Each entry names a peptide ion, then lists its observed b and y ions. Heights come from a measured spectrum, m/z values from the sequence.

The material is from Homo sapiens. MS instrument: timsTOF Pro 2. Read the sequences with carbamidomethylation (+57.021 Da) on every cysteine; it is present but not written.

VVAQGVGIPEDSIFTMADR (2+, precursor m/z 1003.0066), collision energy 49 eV
Masse 398.240 Int. 7.2 (b4)
Masse 455.261 Int. 17.6 (b5)
Masse 593.271 Int. 7.2 (y5)
Masse 724.435 Int. 15.2 (b8)
Masse 740.340 Int. 44.8 (y6)
Masse 853.424 Int. 56.0 (y7)
Masse 940.456 Int. 100.0 (y8)
Masse 950.531 Int. 8.0 (b10)
Masse 1055.483 Int. 32.0 (y9)
Masse 1152.589 Int. 33.6 (b12)
Masse 1281.578 Int. 25.6 (y11)
Masse 1394.662 Int. 53.6 (y12)
Masse 1451.683 Int. 7.2 (y13)
Masse 1550.752 Int. 19.2 (y14)
Masse 1607.773 Int. 9.6 (y15)

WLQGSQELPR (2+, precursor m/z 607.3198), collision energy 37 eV
Masse 300.171 Int. 64.5 (b2)
Masse 485.251 Int. 43.0 (b4)
Masse 514.298 Int. 49.5 (y4)
Masse 729.389 Int. 41.9 (y6)
Masse 786.410 Int. 91.4 (y7)
Masse 914.469 Int. 95.7 (y8)
Masse 1027.553 Int. 100.0 (y9)
Masse 1039.521 Int. 12.9 (b9)

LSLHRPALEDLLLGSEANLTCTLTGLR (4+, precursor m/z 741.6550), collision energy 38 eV
Masse 623.351 Int. 100.0 (b11²⁺)
Masse 736.435 Int. 31.3 (b13²⁺)
Masse 808.462 Int. 51.7 (b15²⁺)
Masse 820.435 Int. 54.2 (y7)
Masse 859.959 Int. 26.3 (y16²⁺)
Masse 872.983 Int. 44.9 (b16²⁺)
Masse 888.541 Int. 16.9 (b8)
Masse 908.502 Int. 55.9 (b17²⁺)
Masse 921.482 Int. 76.3 (y8)
Masse 965.523 Int. 85.6 (b18²⁺)
Masse 1017.584 Int. 42.4 (b9)
Masse 1034.566 Int. 7.6 (y9)
Masse 1132.611 Int. 7.6 (b10)
Masse 1245.695 Int. 35.6 (b11)
Masse 1358.779 Int. 30.5 (b12)

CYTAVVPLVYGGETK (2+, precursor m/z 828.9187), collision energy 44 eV
Masse 248.160 Int. 52.2 (y2)
Masse 491.246 Int. 18.0 (y5)
Masse 654.309 Int. 26.6 (y6)
Masse 753.378 Int. 23.0 (y7)
Masse 866.462 Int. 16.7 (y8)
Masse 904.460 Int. 18.0 (b8)
Masse 963.515 Int. 100.0 (y9)
Masse 1003.528 Int. 12.2 (b9)
Masse 1062.583 Int. 14.9 (y10)
Masse 1161.651 Int. 4.5 (y11)
Masse 1232.688 Int. 5.9 (y12)
Masse 1333.736 Int. 8.6 (y13)